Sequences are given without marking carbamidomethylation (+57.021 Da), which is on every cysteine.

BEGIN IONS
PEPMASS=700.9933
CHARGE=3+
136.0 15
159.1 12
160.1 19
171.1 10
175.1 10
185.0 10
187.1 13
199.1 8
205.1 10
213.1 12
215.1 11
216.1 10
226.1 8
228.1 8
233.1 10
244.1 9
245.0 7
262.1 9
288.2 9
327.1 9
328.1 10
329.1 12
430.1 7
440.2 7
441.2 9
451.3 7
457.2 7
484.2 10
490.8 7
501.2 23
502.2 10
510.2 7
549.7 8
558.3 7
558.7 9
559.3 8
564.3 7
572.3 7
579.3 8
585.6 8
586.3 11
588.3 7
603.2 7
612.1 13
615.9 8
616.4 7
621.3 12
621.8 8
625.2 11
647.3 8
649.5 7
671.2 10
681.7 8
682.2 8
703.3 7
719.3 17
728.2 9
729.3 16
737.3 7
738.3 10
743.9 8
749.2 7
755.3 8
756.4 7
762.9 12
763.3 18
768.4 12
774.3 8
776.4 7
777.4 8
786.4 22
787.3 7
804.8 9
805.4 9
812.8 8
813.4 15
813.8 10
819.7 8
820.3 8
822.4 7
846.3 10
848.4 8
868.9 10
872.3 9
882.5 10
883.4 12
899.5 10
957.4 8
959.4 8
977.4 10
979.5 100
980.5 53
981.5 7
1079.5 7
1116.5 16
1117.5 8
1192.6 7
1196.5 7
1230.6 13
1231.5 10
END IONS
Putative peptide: MTNETYMNHPNFGLLYR
Estimated confidence: 0.99
Competing matches: none close
Chemical formula: C93H137N25O27S2 | Precursor mass error: +1.1 ppm | Bonds covered: 12 of 16 | From protein: DUF3539 family protein (Tery_4902, Q10V98) | Organism: Trichodesmium erythraeum | Measured neutral mass: 2099.958 Da | Order taken from the database: M1-T2, N3-E4, Y6-M7, L15-Y16
Fragment annotation:
m/z 979.5: y8
m/z 980.5: y8 isotope
m/z 763.3: y12++
m/z 813.4: y13++
m/z 136.0: immonium Y
m/z 1230.6: y10
m/z 621.3: y5
m/z 329.1: b3-H2O
m/z 768.4: y6
m/z 882.5: y7
m/z 233.1: b2
m/z 205.1: a2
m/z 484.2: b8-H2O++
m/z 1231.5: y10 isotope
m/z 175.1: y1
m/z 558.7: y9++
m/z 615.9: y10++
m/z 451.3: y3
m/z 564.3: y4

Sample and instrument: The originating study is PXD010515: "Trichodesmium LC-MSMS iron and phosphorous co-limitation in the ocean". Sample source (organism): Trichodesmium erythraeum IMS101. The sample: strain: IMS101. Enzyme: trypsin. Run on Orbitrap Fusion. Expect fragment mass errors of up to 0.5 m/z.